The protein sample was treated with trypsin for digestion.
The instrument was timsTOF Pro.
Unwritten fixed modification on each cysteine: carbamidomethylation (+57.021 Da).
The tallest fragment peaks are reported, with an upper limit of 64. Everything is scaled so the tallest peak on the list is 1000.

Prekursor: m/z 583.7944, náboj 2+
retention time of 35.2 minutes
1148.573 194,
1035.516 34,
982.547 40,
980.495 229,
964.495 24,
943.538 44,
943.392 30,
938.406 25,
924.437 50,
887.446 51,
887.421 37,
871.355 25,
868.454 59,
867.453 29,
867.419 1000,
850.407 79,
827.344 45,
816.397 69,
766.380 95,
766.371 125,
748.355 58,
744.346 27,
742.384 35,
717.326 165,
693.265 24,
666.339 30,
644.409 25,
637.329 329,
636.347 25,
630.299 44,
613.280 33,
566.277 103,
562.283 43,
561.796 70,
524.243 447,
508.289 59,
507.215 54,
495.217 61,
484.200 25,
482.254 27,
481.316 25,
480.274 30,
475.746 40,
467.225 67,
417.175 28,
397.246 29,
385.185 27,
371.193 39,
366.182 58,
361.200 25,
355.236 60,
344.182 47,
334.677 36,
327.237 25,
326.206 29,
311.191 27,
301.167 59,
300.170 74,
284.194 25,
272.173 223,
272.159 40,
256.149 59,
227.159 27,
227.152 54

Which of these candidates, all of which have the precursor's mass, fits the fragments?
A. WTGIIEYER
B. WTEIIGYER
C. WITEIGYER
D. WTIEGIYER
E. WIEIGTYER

It's C: WITEIGYER.

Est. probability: 99%
What each peak is: a2 at 272.173 | b2 at 300.170 | internal-ITE at 344.182 | y3 at 467.225 | y4-NH3 at 507.215 | y4 at 524.243 | y5 at 637.329 | y6-H2O at 748.355 | y6 at 766.371 | y7 at 867.419 | y8 at 980.495